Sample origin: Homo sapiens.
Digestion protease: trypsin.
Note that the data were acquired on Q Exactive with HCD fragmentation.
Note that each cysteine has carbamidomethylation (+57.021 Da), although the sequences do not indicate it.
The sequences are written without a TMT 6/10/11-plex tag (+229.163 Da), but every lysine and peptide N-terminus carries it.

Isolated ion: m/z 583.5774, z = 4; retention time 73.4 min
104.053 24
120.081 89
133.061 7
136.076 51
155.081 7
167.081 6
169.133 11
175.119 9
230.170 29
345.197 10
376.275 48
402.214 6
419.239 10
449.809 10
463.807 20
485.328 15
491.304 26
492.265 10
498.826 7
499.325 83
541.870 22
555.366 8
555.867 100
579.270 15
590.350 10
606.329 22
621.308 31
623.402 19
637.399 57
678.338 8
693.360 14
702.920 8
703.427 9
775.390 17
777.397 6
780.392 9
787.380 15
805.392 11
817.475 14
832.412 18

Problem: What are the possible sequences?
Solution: EKPLALYMFSSN(+0.98)DK
Confidence: secure
Other possibilities: none close

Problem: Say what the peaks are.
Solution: 555.867: b6++ | 120.081: immonium F | 499.325: b5++ | 637.399: b7++ | 136.076: immonium Y | 376.275: y1 | 230.170: cleaved tag | 491.304: y2 | 104.053: immonium M | 606.329: y3 | 463.807: b4++ | 693.360: y4 | 780.392: y5 | 703.427: b8++ isotope | 702.920: b8++

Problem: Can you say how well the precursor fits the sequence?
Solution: Theoretical m/z 583.5773; mass error +0.2 ppm.